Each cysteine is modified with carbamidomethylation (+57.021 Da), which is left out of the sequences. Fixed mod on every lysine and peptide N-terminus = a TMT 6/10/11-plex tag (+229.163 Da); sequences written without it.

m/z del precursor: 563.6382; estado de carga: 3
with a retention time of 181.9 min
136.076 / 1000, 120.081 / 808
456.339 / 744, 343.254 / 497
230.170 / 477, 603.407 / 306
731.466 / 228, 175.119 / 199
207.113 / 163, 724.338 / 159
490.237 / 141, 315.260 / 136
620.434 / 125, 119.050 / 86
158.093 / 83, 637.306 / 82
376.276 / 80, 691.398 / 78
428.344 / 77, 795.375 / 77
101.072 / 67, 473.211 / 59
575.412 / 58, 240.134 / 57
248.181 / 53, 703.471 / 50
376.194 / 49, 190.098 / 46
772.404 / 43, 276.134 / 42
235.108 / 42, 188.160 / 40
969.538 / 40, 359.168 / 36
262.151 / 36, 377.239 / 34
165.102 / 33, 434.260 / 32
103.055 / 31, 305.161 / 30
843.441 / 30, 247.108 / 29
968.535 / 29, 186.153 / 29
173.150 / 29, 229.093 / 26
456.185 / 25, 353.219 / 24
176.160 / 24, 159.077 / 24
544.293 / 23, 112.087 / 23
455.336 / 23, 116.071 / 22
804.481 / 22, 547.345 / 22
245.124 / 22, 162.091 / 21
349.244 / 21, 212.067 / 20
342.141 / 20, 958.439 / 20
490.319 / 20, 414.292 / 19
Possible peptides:
1) LIFQYASFNNSR (high, 99%)
Monoisotopic mass: 1687.8885 Da; Precursor error: +2.5 ppm; Matched intensity: 82%; Bond coverage: 11 of 11; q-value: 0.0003; Protein match: Photosystem II protein D1 (psbA, Q4G3F2); Location: 258-269; Order taken from the database: none
Fragment matches:
* 101.072 = imm(Q)
* 112.087 = imm(R-NH3)
* 120.081 = imm(F)
* 136.076 = imm(Y)
* 158.093 = y1-NH3
* 159.077 = internal AS
* 175.119 = y1
* 207.113 = internal YA-CO
* 229.093 = internal NN
* 230.170 = whole tag
* 235.108 = internal YA
* 245.124 = y2-NH3
* 262.151 = y2
* 276.134 = internal FQ
* 315.260 = a1
* 343.254 = b1
* 359.168 = y3-NH3
* 376.194 = y3
* 428.344 = a2
* 456.339 = b2
* 473.211 = y4-NH3
* 490.237 = y4
* 575.412 = a3
* 603.407 = b3
* 637.306 = y5
* 703.471 = a4
* 724.338 = y6
* 731.466 = b4
* 795.375 = y7
* 958.439 = y8

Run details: Sample organism: Emiliania huxleyi. Proteolysis: trypsin. The spectra come from Q Exactive HF, and fragmentation was by HCD.